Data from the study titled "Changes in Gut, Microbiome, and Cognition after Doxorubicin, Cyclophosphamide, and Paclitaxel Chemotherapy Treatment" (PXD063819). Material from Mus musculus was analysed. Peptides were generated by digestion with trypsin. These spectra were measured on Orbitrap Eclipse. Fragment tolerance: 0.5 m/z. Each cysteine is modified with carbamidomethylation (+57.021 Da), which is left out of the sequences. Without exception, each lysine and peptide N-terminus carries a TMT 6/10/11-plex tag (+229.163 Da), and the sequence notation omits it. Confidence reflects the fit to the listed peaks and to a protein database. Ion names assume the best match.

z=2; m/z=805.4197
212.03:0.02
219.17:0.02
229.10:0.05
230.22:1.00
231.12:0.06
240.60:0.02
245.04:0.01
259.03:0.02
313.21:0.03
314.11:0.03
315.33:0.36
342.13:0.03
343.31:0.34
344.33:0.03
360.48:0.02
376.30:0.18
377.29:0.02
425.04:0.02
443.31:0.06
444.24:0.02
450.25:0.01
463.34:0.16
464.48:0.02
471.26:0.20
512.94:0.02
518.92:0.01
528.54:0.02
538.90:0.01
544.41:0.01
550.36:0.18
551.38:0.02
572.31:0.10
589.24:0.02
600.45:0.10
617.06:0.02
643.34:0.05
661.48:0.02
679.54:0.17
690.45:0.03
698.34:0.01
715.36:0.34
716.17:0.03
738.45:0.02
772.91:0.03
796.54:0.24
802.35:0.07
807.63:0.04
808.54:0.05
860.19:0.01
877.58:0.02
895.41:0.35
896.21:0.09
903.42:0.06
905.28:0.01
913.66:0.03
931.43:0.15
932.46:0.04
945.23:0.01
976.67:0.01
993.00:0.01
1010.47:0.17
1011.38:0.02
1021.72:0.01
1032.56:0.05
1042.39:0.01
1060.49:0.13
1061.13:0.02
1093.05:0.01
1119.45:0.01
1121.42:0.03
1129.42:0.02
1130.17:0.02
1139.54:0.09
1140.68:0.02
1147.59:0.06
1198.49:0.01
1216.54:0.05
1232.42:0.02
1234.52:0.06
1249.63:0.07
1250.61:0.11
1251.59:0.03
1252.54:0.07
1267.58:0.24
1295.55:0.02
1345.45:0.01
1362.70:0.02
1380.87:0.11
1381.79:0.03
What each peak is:
- y1, 376.30
- y2, 463.34
- y3, 550.36
- y4, 679.54
- y5, 808.54
- y6, 895.41
- y7, 1010.47
- y8, 1139.54
- y9, 1267.58
- b1, 343.31
- b2, 471.26
- b3, 600.45
- b4, 715.36
- b5, 802.35
- b6, 931.43
- b7, 1060.49
- b8, 1147.59
- b9, 1234.52
- y8-18, 1121.42
- y9-18, 1249.63
- y9-17, 1250.61
- b8-18, 1129.42
- b9-18, 1216.54
- a1, 315.33
- a2, 443.31
- a3, 572.31
- a6, 903.42
- a7, 1032.56
- p-18^2, 796.54
- y1 isotope, 377.29
- y2 isotope, 464.48
- y3 isotope, 551.38
- b4 isotope, 716.17
- b6 isotope, 932.46
- y7 isotope, 1011.38
- y8 isotope, 1140.68
- y9-17 isotope, 1251.59
Hits:
* IQEDSEESSK: 99%
Error: +0.0 ppm | Share of listed intensity explained: 66% | Backbone bonds with an ion: 9 of 9 | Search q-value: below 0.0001 | Species: Mus musculus | Precursor neutral mass: 1608.825 Da | Stretches of unproven order: none